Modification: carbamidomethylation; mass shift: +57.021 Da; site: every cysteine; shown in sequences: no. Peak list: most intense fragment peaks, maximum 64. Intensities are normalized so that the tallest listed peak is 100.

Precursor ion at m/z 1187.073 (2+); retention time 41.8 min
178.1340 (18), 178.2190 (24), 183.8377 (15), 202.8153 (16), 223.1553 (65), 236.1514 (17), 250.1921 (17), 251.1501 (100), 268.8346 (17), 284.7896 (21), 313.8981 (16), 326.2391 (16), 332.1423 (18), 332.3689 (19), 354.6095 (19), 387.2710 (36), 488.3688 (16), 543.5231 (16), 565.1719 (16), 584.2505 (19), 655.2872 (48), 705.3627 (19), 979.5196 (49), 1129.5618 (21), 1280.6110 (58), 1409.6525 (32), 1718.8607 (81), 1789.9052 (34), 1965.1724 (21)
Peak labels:
ion	m/z
a2	223.1553
b2	251.1501
y3	387.2710
b5	584.2505
b6	655.2872
y8	979.5196
y11	1280.6110
y12	1409.6525
y15	1718.8607
y16	1789.9052
Best hit: HLSMDAPLVEGEDSNLYDVLR, 90%
Mods: none | Formula: C102H161N27O36S | Monoisotopic mass: 2372.1318 Da | Backbone bonds with an ion: 7 of 20 | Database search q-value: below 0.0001 | From protein: RNA polymerase, sigma 70 subunit, RpoD family (Fjoh_1433, A5FK06) | Location: 179-199 | Observed mass: 2372.131 Da

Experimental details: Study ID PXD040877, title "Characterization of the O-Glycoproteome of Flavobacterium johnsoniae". Sample: Flavobacterium johnsoniae UW101. Sample details: strain: UW101; extract: SDS-PAGE gel bands, trypsin digest. Digestion protease: trypsin. Recorded on Orbitrap Fusion Lumos.